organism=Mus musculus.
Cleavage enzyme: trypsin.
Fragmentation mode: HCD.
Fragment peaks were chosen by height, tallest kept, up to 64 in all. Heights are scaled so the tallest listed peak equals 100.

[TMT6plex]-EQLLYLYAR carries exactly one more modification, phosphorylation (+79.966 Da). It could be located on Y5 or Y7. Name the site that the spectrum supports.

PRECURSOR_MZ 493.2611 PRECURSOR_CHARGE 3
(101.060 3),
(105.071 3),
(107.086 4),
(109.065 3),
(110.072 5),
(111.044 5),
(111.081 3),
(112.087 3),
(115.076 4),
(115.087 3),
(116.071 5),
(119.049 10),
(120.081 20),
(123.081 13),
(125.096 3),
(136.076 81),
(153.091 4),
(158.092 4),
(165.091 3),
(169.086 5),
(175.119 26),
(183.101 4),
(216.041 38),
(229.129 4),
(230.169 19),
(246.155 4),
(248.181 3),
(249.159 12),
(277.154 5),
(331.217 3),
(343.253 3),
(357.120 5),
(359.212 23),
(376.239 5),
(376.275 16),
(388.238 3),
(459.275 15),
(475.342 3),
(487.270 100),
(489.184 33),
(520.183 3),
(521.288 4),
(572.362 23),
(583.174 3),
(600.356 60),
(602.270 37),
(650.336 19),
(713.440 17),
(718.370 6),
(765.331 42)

The residue carrying it is Y7: [TMT6plex]-EQLLYLY[Phospho]AR. Y7 fits y3 at 489.184 and y4 at 602.270; the alternative, Y5, fails to.

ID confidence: 99%
Marked peaks:
- 112.087: immonium R-NH3
- 136.076: immonium Y
- 158.092: y1-NH3
- 175.119: y1
- 216.041: immonium Y(ph)
- 229.129: y2-NH3
- 230.169: tag ion
- 246.155: y2
- 249.159: int. LY-CO
- 277.154: int. LY
- 331.217: a1
- 357.120: int. LY[Phospho]
- 359.212: b1
- 459.275: a2
- 487.270: b2
- 489.184: y3
- 520.183: int. YLY[Phospho]
- 572.362: a3
- 600.356: b3
- 602.270: y4
- 713.440: b4
- 765.331: y5